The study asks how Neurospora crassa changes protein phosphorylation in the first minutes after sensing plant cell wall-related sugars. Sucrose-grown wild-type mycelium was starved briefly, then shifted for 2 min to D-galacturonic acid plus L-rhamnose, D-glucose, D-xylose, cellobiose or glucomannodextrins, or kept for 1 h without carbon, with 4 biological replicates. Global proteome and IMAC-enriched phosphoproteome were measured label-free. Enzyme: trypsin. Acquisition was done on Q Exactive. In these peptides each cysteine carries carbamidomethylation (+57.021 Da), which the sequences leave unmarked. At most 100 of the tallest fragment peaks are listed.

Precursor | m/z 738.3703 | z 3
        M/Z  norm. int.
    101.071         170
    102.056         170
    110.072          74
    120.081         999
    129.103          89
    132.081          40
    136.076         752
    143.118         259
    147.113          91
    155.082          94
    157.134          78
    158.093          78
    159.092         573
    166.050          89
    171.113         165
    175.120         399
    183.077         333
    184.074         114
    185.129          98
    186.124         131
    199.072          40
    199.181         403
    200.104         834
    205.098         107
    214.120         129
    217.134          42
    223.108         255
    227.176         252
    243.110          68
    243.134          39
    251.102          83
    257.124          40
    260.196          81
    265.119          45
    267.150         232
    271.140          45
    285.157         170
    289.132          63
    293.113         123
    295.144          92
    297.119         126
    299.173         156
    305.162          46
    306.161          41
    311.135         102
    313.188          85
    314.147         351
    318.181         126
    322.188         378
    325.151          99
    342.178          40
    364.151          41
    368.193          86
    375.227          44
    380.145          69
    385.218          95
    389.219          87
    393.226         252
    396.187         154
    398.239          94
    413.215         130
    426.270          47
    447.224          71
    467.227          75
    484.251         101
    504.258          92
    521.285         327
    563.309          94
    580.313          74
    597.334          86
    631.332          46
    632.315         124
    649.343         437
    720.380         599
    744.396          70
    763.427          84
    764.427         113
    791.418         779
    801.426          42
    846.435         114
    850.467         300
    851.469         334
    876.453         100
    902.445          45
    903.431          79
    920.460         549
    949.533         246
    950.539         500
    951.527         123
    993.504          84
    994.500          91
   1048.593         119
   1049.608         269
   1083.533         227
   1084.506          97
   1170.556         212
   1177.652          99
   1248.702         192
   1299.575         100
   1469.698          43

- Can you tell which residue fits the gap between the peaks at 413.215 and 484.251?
  Taking the difference yields 71.036, in agreement with alanine (A), residue mass 71.037.

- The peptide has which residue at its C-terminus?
  R, arginine.

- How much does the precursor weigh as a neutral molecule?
  From (m/z − 1.00728) × 3 we get 2212.089 Da.

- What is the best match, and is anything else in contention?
  AQNVALFGLESYEAAQQAFR 99%

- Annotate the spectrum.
  101.07 (imm(Q)), 102.06 (imm(E)), 120.08 (imm(F)), 136.08 (imm(Y)), 143.12 (internal VA-CO), 157.13 (internal AL-CO), 158.09 (y1-NH3), 171.11 (internal VA), 175.12 (y1), 183.08 (b2-NH3), 185.13 (internal AL), 186.12 (internal NV-CO), 200.10 (b2), 205.10 (internal FG), 214.12 (internal NV), 223.11 (internal SY-CO), 243.11 (internal QN), 243.13 (internal LE), 251.10 (internal SY), 257.12 (internal QQ), 265.12 (internal YE-CO), 271.14 (internal AAQ), 285.16 (internal NVA), 293.11 (internal YE), 297.12 (b3-NH3), 305.16 (y2-NH3), 314.15 (b3), 318.18 (internal LFG), 322.19 (y2), 342.18 (internal QNV), 364.15 (internal YEA), 380.15 (internal ESY), 385.22 (a4), 389.22 (internal ALFG), 393.23 (y3), 396.19 (b4-NH3), 398.24 (internal NVAL), 413.22 (b4), 447.22 (internal FGLE), 467.23 (b5-NH3), 484.25 (b5), 504.26 (y4-NH3), 521.29 (y4), 580.31 (b6-NH3), 597.33 (b6), 632.32 (y5-NH3), 649.34 (y5), 720.38 (y6), 744.40 (b7), 791.42 (y7), 801.43 (b8), 902.45 (y8-H2O), 903.43 (y8-NH3), 920.46 (y8), 1083.53 (y9), 1170.56 (y10), 1469.70 (y13)

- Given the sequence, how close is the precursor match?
  Calculated m/z 738.3710 implies an error of -1.0 ppm.